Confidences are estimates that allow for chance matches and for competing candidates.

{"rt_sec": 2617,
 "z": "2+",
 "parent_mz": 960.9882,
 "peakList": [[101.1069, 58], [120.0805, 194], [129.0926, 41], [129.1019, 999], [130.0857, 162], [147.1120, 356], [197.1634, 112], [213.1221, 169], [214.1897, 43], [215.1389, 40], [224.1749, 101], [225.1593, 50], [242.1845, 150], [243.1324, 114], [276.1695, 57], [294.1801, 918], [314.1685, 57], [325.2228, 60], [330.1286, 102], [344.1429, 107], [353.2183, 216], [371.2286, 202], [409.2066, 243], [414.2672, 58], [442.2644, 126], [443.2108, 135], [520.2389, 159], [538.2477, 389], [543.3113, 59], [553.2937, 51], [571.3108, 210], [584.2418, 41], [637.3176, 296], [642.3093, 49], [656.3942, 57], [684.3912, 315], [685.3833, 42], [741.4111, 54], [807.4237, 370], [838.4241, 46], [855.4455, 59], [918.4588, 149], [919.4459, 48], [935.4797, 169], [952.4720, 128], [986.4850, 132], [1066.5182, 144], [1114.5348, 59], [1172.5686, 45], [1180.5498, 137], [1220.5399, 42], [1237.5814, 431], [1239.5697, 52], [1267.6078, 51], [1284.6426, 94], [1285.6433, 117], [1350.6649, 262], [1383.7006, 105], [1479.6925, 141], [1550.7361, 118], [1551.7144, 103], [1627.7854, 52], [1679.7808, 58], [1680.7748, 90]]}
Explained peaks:
m/z 129.10: y1-H2O
m/z 294.18: y2
m/z 1237.58: y11
m/z 538.25: y4
m/z 807.42: y7
m/z 147.11: y1
m/z 684.39: b6
m/z 637.32: y5
m/z 1350.66: y12
m/z 409.21: y3
m/z 353.22: b3-H2O
m/z 571.31: b5
m/z 371.23: b3
m/z 120.08: immonium F
m/z 935.48: y8
m/z 130.09: y1-NH3
m/z 520.24: y4-H2O
m/z 242.18: b2
m/z 918.46: y8-NH3
m/z 1066.52: y9
m/z 1479.69: y13
m/z 1180.55: y10
m/z 443.21: internal LEAE
m/z 986.49: b9
m/z 952.47: p-NH3++
m/z 442.26: b4
m/z 1550.74: y14
m/z 1285.64: b12 isotope
m/z 243.13: internal LE
m/z 344.14: internal VED
m/z 1383.70: b13
m/z 330.13: internal EAE
m/z 224.17: b2-H2O
m/z 1284.64: b12
m/z 1680.77: y15 isotope
m/z 1114.53: b10
m/z 543.31: a5
m/z 855.45: b8
m/z 1679.78: y15
m/z 414.27: a4
m/z 101.11: a1
m/z 656.39: a6
m/z 276.17: y2-H2O
m/z 314.17: internal LEA
m/z 741.41: b7
m/z 1627.79: b15
m/z 553.29: b5-H2O
m/z 1267.61: b12-NH3
m/z 225.16: b2-NH3
m/z 838.42: b8-NH3
m/z 214.19: a2
m/z 1220.54: y11-NH3
m/z 215.14: internal LE-CO
Leading candidate: KLEAELGNMQGLVEDFK
Confidence: very strong, 99%
Molecular formula: C84H137N21O28S | Share of listed intensity explained: 92% | Source protein: Keratin, type II cytoskeletal 8 (KRT8, P05787) | Location: 160-176 | Species: Homo sapiens | Precursor neutral mass: 1919.962 Da | Residues whose order the peaks leave open: K1-L2, G11-L12

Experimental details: Sample organism: Homo sapiens. Recorded for this sample: run type: fraction series; strain: HCCLM3; material: cells; health: hepatocellular carcinoma; method: Q Exactive, data-dependent LC-MS/MS. The fragments were produced by HCD.